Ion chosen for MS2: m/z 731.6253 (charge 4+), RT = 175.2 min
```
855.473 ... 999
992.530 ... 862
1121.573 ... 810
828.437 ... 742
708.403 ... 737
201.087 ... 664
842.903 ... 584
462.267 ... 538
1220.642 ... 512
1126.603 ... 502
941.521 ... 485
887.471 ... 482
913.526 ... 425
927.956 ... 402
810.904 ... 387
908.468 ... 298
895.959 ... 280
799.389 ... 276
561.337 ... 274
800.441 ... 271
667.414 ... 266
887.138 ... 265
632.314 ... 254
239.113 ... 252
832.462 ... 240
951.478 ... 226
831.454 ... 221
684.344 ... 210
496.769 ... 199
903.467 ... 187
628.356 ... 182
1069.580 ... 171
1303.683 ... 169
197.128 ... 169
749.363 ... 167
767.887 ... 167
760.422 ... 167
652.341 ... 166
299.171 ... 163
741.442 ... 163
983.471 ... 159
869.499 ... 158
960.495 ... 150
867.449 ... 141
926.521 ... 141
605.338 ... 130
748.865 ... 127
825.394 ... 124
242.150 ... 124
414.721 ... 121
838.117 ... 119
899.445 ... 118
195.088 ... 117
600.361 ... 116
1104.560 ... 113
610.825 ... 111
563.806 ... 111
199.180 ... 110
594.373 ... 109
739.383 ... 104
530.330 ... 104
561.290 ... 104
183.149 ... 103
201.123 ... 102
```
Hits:
* AEFQRPVIQGLSTEM[+15.9949]VEHFFVSLSR: 99%
Molecular formula: C131H203N35O39S
Calculated monoisotopic mass: 2922.4698 Da
Error: +0.8 ppm
Bonds covered: 18 of 24
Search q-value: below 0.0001
Source protein: Imidazoleglycerol-phosphate dehydratase (hisB, Q8KEF4)
Protein's organism: Chlorobaculum tepidum
Labelled peaks:
```
855.473 ... 999 y7
992.530 ... 862 y8
1121.573 ... 810 y9
828.437 ... 742 b7
708.403 ... 737 y6
201.087 ... 664 b2
842.903 ... 584 y14^2
462.267 ... 538 y4
1220.642 ... 512 y10
1126.603 ... 502 b10
941.521 ... 485 b8
887.471 ... 482 ?
913.526 ... 425 a8
927.956 ... 402 y16^2
810.904 ... 387 y14-64^2
908.468 ... 298 y23^3
895.959 ... 280 y16-64^2
799.389 ... 276 y13^2
561.337 ... 274 y5
800.441 ... 271 a7
667.414 ... 266 ?
887.138 ... 265 ?
632.314 ... 254 b5
239.113 ... 252 ?
832.462 ... 240 ?
951.478 ... 226 y24^3
831.454 ... 221 ?
684.344 ... 210 y11^2
496.769 ... 199 y8^2
903.467 ... 187 ?
628.356 ... 182 ?
1069.580 ... 171 b9
1303.683 ... 169 y11-64
197.128 ... 169 internal-PV
749.363 ... 167 y12^2 13C
767.887 ... 167 ?
760.422 ... 167 ?
652.341 ... 166 y11-64^2
299.171 ... 163 internal-IQG
741.442 ... 163 ?
983.471 ... 159 y17-17^2
869.499 ... 158 ?
960.495 ... 150 ?
867.449 ... 141 y15-64^2
926.521 ... 141 ?
605.338 ... 130 ?
748.865 ... 127 y12^2
825.394 ... 124 ?
242.150 ... 124 internal-IQ
414.721 ... 121 b7^2
838.117 ... 119 ?
899.445 ... 118 y15^2
195.088 ... 117 ?
600.361 ... 116 ?
1104.560 ... 113 ?
610.825 ... 111 y10^2
563.806 ... 111 b10^2
199.180 ... 110 ?
594.373 ... 109 ?
739.383 ... 104 ?
530.330 ... 104 ?
561.290 ... 104 y9^2
183.149 ... 103 ?
201.123 ... 102 internal-LS
```
Looks chimeric with: THPGIVTIKPLANGVIADYEATEELIR/4 at m/z 730.90, with 239.11 -> b2, 530.33 -> y4, 605.34 -> b6, 760.42 -> y6, 831.45 -> y7, 960.50 -> y8

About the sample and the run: The sample derives from Chlorobaculum tepidum TLS. Recorded for this sample: material: whole cell lysate; time: 40 hours post incubation. The protease here was trypsin. These are HCD spectra.